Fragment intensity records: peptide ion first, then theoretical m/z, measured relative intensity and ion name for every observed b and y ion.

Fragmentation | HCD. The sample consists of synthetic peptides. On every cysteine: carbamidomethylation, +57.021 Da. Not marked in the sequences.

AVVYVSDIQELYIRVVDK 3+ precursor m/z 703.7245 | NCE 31
147.113	13	y1
171.113	100	b2
262.140	20	y2
270.181	52	b3
361.208	7	y3
433.245	18	b4
460.277	4	y4
532.313	4	b5
567.830	2	y9(2+)
616.378	18	y5
631.859	8	y10(2+)
688.401	19	y11(2+)
729.462	11	y6
745.914	15	y12(2+)
789.430	88	y13(2+)
838.965	92	y14(2+)
892.525	22	y7
920.496	95	y15(2+)
970.030	50	y16(2+)
1005.609	15	y8
1134.652	16	y9
1217.641	4	b11
1262.710	16	y10
1375.794	3	y11
1490.821	2	y12
1577.853	6	y13

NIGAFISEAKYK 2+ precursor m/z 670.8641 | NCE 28
147.113	4	y1
228.134	47	b2
285.156	19	b3
310.176	7	y2
356.193	16	b4
438.271	5	y3
493.271	3	y8(2+)
503.261	7	b5
509.308	7	y4
528.790	2	y9(2+)
557.301	31	y10(2+)
613.843	14	y11(2+)
616.345	3	b6
638.351	4	y5
725.383	31	y6
838.467	24	y7
985.535	35	y8
1056.572	13	y9
1113.594	100	y10
1194.615	2	b11

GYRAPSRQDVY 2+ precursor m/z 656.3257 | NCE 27
182.081	4	y1
221.092	3	b2
281.150	1	y2
377.193	8	b3
394.712	4	b7(2+)
448.230	4	b4
458.741	2	b8(2+)
516.255	100	b9(2+)
546.283	2	y9(2+)
565.789	16	b10(2+)
632.315	1	b6
788.416	1	b7
864.421	13	y7
935.458	12	y8

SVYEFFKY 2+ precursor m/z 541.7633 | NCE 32
182.081	17	y1
187.108	67	b2
310.176	100	y2
350.171	10	b3
448.713	4	y6(2+)
451.226	3	b7(2+)
457.245	44	y3
479.214	6	b4
604.313	63	y4
626.282	2	b5
733.356	44	y5
896.419	89	y6
995.487	1	y7

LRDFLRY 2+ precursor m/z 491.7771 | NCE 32
182.081	64	y1
270.192	26	b2
338.182	10	y2
385.219	54	b3
401.240	65	b6(2+)
451.266	6	y3
532.288	51	b4
598.335	59	y4
645.372	64	b5
713.362	100	y5

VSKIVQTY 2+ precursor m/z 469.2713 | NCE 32
182.081	100	y1
187.108	13	b2
283.129	51	y2
315.203	15	b3
328.211	3	b6(2+)
411.187	4	y3
428.287	40	b4
510.256	3	y4
527.355	15	b5
623.340	2	y5
655.414	10	b6
751.435	9	y6
838.467	18	y7

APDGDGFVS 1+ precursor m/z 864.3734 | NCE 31
169.097	17	b2
205.118	7	y2
284.124	17	b3
341.146	13	b4
456.173	82	b5
513.194	36	b6
660.262	100	b7
759.331	63	b8
793.336	42	y8

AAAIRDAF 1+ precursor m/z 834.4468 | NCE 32
143.081	26	b2
214.119	100	b3
327.203	26	b4
483.304	49	b5
508.251	20	y4
598.331	83	b6
621.336	9	y5
669.368	16	b7
692.373	9	y6

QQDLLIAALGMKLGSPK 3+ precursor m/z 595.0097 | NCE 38
147.113	16	y1
244.166	46	y2
257.124	8	b2
315.203	2	y6(2+)
331.198	10	y3
372.151	2	b3
388.219	19	y4
409.234	10	y8(2+)
465.776	25	y9(2+)
485.235	3	b4
501.303	51	y5
536.813	30	y11(2+)
593.355	11	y12(2+)
598.320	12	b5
629.398	27	y6
649.897	2	y13(2+)
711.404	6	b6
760.439	19	y7
782.441	5	b7
817.460	100	y8
930.544	40	y9
1001.581	36	y10
1072.618	45	y11
1185.702	8	y12

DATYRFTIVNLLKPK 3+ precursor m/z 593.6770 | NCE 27
147.113	4	y1
187.071	22	b2
244.166	36	y2
288.119	7	b3
299.718	4	y5(2+)
356.739	17	y6(2+)
372.261	19	y3
377.680	1	b6(2+)
406.274	29	y7(2+)
428.203	19	b7(2+)
462.816	4	y8(2+)
484.745	10	b8(2+)
485.345	49	y4
513.340	2	y9(2+)
534.280	9	b9(2+)
591.301	15	b10(2+)
598.429	31	y5
607.283	4	b5
647.843	12	b11(2+)
664.924	6	y11(2+)
704.385	1	b12(2+)
712.472	100	y6
746.456	24	y12(2+)
754.352	5	b6
796.980	62	y13(2+)
811.540	37	y7
816.959	4	b14(2+)
832.498	2	y14(2+)
855.400	43	b7
924.624	6	y8
968.484	84	b8
1067.552	19	b9
1181.595	16	b10
1294.679	3	b11
1407.763	3	b12